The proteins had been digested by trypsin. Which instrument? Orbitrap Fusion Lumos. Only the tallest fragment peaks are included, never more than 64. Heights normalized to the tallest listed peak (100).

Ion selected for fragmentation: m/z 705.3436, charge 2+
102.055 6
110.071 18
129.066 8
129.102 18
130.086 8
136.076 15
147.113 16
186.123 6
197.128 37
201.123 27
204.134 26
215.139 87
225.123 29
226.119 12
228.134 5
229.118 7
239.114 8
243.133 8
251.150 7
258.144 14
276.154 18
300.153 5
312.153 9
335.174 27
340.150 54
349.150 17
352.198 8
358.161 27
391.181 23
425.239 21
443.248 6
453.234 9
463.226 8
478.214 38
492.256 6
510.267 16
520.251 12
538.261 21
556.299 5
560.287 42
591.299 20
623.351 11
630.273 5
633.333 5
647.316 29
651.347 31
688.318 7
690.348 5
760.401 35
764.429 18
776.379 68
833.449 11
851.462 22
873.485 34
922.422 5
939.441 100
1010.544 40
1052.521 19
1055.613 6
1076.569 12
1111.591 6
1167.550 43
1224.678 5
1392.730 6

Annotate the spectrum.
102.055 a1, 129.102 y1-H2O, 130.086 y1-NH3, 136.076 imm. Y, 147.113 y1, 201.123 int. LS, 215.139 a2, 225.123 b2-H2O, 228.134 int. NL, 229.118 int. ID, 243.133 b2, 258.144 y2-H2O, 276.154 y2, 340.150 b3-H2O, 349.150 int. YAN, 358.161 b3, 391.181 y3, 453.234 b4-H2O, 478.214 y4, 591.299 y5, 688.318 y6-NH3, 776.379 y7, 922.422 y8-NH3, 939.441 y8, 1052.521 y9, 1167.550 y10

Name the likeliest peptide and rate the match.
EIDIYANLSDEK
Est. probability: 0.99
Probably mixed in: ADLTHLLSPQMGK, 2+, precursor 705.87. Ions: 204.134 y2, 300.153 b3, 335.174 y3, 538.261 b5, 560.287 y5, 647.316 y6, 651.347 b6, 760.401 y7, 764.429 b7, 851.462 b8, 873.485 y8, 1010.544 y9, 1076.569 b10, 1111.591 y10, 1224.678 y11